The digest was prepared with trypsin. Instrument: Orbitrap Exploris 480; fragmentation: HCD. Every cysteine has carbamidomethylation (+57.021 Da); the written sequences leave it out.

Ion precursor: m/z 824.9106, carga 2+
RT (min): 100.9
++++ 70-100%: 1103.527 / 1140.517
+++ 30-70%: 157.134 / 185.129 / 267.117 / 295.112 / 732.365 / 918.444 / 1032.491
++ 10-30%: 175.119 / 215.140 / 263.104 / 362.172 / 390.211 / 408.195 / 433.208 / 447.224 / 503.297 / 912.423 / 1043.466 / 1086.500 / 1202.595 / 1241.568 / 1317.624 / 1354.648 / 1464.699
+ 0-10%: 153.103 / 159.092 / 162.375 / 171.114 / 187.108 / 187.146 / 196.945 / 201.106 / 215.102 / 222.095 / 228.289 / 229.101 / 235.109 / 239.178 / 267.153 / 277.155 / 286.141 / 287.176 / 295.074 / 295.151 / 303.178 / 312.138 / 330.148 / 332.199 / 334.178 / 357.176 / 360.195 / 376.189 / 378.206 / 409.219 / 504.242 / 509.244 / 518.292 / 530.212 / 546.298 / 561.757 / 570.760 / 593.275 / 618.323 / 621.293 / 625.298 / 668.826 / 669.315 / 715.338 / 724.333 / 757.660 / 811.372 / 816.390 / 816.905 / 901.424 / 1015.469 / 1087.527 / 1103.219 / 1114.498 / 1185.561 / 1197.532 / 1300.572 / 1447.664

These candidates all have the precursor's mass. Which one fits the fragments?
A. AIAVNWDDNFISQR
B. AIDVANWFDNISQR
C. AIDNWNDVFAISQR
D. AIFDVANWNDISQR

Candidate D, AIFDVANWNDISQR. Count the b and y ions that match: 6 for A, 8 for B, 7 for C and 16 for D.

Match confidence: 0.99
Peak annotations:
mz,ion
175.119,y_1
303.178,y_2
390.211,y_3
503.297,y_4
618.323,y_5
732.365,y_6
918.444,y_7
1032.491,y_8
1103.527,y_9
1202.595,y_10
1317.624,y_11
1464.699,y_12
185.129,b_2
332.199,b_3
447.224,b_4
546.298,b_5
715.338,y_6-NH3
901.424,y_7-NH3
1015.469,y_8-NH3
1086.500,y_9-NH3
1185.561,y_10-NH3
1447.664,y_12-NH3
724.333,y_12-NH3++
157.134,a_2
816.390,parent-NH3++
171.114,internal VA
187.108,internal DV-CO
215.102,internal DV
235.109,internal FD-CO
263.104,internal FD
286.141,internal DVA
362.172,internal FDV
376.189,internal IFD
433.208,internal FDVA
159.092,immonium W
Further peaks fit a co-eluting peptide: MYLTPMTWSEAYR, 2+, precursor 824.88. Ions: b_2 295.112, b_3 408.195, y_3 409.219, b_4 509.244, y_5 625.298, y_6 811.372, y_7 912.423, y_8 1043.466, y_9 1140.517, y_10 1241.568, y_11 1354.648